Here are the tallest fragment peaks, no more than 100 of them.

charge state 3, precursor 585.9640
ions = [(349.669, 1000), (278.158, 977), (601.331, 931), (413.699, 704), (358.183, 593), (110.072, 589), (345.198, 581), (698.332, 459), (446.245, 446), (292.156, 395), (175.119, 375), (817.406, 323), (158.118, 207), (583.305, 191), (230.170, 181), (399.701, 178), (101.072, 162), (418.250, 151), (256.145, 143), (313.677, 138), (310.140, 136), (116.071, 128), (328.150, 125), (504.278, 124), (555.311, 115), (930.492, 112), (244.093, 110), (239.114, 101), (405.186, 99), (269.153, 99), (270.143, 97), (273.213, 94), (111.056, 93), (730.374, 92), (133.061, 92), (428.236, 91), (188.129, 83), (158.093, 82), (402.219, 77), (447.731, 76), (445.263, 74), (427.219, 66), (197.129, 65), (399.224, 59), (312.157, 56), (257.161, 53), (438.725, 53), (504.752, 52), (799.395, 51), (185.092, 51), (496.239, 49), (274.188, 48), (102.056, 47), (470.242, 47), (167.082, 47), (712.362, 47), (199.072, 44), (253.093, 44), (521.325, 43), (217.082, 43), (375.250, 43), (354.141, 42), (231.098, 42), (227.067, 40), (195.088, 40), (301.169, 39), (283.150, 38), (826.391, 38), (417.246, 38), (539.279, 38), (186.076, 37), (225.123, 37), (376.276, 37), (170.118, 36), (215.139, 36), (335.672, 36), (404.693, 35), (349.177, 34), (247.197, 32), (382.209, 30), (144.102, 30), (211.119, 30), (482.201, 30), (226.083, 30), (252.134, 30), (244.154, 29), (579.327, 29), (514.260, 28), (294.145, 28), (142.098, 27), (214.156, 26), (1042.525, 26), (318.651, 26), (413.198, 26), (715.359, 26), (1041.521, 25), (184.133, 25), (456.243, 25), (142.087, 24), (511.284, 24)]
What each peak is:
mz,ion
101.072,Q immonium
102.056,E immonium
110.072,H immonium
158.093,y1-NH3
167.082,internal-PS-H2O
175.119,y1
185.092,internal-PS
199.072,internal-SE-H2O
211.119,internal-TH-CO
217.082,internal-SE
230.170,whole tag
231.098,internal-SE(+14.02)
239.114,internal-TH
244.093,internal-DQ
253.093,internal-HD
257.161,y2-NH3
274.188,y2
283.150,b3-H2O++
292.156,b3++
301.169,y5++
310.140,internal-PSE(+14.02)-H2O
328.150,internal-PSE(+14.02)
345.198,b1
349.669,b4++
354.141,internal-THD
404.693,b5-H2O++
405.186,b5-NH3++
413.699,b5++
417.246,y3
418.250,a2
427.219,internal-LSEP
428.236,b2-H2O
446.245,b2
470.242,b6++
482.201,internal-THDQ
504.278,y4
504.752,b7-H2O++
555.311,a3
583.305,b3
601.331,y5
698.332,b4
712.362,y6-H2O
730.374,y6
799.395,y7-H2O
817.406,y7
826.391,b5
930.492,y8
1041.521,y9-NH3
1042.525,y9-NH3 13C
Ranking:
#1 (+229.16)-DTHDQLSEPSE(+14.02)VR (prob. 90%)
Modifications: a TMT 6/10/11-plex tag on the N-terminus and methylation on E11
Calculated mass: 1754.8638 Da
Precursor error: +3.6 ppm
Matched intensity: 67%
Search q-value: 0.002
From protein: Plectin (Plec, Q9QXS1)
Protein positions: 3976-3988
Protein's organism: Mus musculus
Residues whose order the peaks leave open: none

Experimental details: The sample comes from Mus musculus. Conditions of this sample: strain: C57BL/6 background; material: tibialis anterior muscle; health: mixed: healthy and Duchenne muscular dystrophy models; time: 16 weeks of age; multiplexed genotypes: wild type, mdx, mdx52 (3 mice each); fraction: IEF fraction 43. The proteins underwent trypsin digestion. Which instrument and fragmentation? Q Exactive and HCD.